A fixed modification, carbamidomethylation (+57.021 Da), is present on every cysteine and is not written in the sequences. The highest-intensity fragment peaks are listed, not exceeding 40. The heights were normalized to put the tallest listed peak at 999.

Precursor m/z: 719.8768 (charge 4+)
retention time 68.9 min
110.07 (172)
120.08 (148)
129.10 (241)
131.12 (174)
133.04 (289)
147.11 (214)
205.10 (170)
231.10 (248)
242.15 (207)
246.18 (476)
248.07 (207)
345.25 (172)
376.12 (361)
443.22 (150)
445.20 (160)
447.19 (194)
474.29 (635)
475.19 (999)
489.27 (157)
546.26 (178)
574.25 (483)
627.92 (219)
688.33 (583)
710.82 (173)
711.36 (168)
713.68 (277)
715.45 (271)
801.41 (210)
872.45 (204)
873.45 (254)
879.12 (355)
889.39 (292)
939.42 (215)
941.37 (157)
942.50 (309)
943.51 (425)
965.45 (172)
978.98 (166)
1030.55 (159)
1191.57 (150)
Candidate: LQGLNKPVYHQLSDCGDHVVIINTR
Confidence in the match: toss-up, 60%
Next best: none of these, toss-up, 40%
Observed mass: 2875.478 Da
Peak identities: 110.07 (imm H), 133.04 (imm C(cam)), 242.15 (b2), 688.33 (b18^3), 715.45 (y6), 879.12 (y23^3)

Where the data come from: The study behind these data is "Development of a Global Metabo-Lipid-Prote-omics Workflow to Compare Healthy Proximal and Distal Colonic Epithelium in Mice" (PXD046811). organism=Mus musculus. Sample conditions: genotype: wild type; health: healthy. The digestion used trypsin. MS2 spectra: HCD, acquired on Q Exactive HF-X.